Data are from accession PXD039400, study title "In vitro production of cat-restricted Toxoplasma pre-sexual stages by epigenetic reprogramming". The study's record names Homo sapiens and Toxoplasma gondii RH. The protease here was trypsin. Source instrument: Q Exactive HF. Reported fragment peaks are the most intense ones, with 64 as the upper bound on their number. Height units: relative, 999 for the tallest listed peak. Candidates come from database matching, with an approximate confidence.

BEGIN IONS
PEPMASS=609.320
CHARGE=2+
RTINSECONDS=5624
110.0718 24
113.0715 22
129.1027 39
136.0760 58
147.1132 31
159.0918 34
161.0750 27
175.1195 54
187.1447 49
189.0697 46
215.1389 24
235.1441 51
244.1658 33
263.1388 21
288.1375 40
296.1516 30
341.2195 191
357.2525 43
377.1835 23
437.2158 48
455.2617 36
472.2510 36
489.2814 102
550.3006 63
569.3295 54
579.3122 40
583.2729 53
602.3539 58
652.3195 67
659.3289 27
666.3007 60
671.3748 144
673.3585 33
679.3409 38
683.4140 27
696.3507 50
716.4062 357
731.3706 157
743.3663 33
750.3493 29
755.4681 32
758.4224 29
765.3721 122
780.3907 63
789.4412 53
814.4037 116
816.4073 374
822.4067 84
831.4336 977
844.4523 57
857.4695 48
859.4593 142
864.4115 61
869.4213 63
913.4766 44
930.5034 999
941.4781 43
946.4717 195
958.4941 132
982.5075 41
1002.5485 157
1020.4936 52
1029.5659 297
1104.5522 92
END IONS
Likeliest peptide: GMVVDNLNSLR
Match confidence: 0.99
Mods: none
Calculated monoisotopic mass: 1216.6234 Da
Explained intensity: 47%
Backbone bonds with an ion: 6 of 10
From protein: Replication factor C subunit 1 (BN1205_062100, B9Q6N4)
Residues whose order the peaks leave open: G1-M2, N6-L7, N8-L10
Fragment annotation:
y_1 175.1195
y_4 489.2814
y_6 716.4062
y_7 831.4336
y_8 930.5034
y_9 1029.5659
b_2 189.0697
b_3 288.1375
y_4-17 472.2510
y_7-17 814.4037
y_8-17 913.4766
a_2 161.0750